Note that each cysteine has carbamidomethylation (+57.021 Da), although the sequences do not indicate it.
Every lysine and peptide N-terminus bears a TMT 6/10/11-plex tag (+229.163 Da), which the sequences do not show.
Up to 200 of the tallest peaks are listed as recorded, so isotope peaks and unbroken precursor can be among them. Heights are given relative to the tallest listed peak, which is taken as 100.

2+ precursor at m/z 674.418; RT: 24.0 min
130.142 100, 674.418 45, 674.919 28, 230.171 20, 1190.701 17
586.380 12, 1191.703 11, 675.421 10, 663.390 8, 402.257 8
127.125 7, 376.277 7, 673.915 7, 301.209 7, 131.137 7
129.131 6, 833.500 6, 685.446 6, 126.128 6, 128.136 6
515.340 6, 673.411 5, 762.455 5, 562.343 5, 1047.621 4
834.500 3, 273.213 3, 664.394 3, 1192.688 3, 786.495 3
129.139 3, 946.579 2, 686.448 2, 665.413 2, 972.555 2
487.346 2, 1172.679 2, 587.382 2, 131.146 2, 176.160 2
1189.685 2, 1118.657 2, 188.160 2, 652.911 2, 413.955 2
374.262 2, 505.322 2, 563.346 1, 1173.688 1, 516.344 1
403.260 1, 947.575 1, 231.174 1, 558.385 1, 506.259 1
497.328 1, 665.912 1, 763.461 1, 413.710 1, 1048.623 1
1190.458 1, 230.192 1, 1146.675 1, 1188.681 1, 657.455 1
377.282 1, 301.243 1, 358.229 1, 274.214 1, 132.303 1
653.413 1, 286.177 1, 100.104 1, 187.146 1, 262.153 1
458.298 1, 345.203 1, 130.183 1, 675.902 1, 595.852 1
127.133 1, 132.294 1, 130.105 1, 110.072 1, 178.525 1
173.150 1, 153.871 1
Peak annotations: {"376.277": "y1", "505.322": "y2", "562.343": "y3", "663.390": "y4", "762.455": "y5", "833.500": "y6", "946.579": "y7", "1047.621": "y8", "301.209": "b1", "402.257": "b2", "515.340": "b3", "586.380": "b4", "685.446": "b5", "786.495": "b6", "972.555": "b8", "497.328": "b3-18", "273.213": "a1", "374.262": "a2", "487.346": "a3", "558.385": "a4", "657.455": "a5", "665.413": "prec-18^2+", "674.418": "prec^2+", "286.177": "int TIA", "230.171": "cleaved tag", "126.128": "reporter ion", "127.125": "reporter ion", "127.133": "reporter ion", "128.136": "reporter ion", "129.131": "reporter ion", "129.139": "reporter ion", "130.142": "reporter ion", "131.137": "reporter ion", "131.146": "reporter ion", "231.174": "cleaved tag isotope", "274.214": "a1 isotope", "377.282": "y1 isotope", "403.260": "b2 isotope", "516.344": "b3 isotope", "563.346": "y3 isotope", "587.382": "b4 isotope", "664.394": "y4 isotope", "665.912": "prec-18^2+ isotope", "674.919": "prec^2+ isotope", "675.421": "prec^2+ 2nd isotope", "686.448": "b5 isotope", "763.461": "y5 isotope", "834.500": "y6 isotope", "947.575": "y7 isotope", "1048.623": "y8 isotope"}
Best match: ATIAVTGEK
How sure: 99%
Modifications: only the fixed ones | Matched intensity: 83% | Backbone bonds with an ion: 8 of 8 | Observed mass: 1346.821 Da | Cleavage: one end was not made by the enzyme

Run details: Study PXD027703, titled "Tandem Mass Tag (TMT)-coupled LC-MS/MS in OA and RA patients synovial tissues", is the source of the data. The sample originates from Homo sapiens. Sample details: run type: fraction series; material: synovial tissue; mixed groups: rheumatoid arthritis pools and osteoarthritis pools; extract: high pH reversed-phase peptide fraction. Enzyme used for proteolysis: trypsin. The fragmentation method was HCD, and the measurements were made on Q Exactive.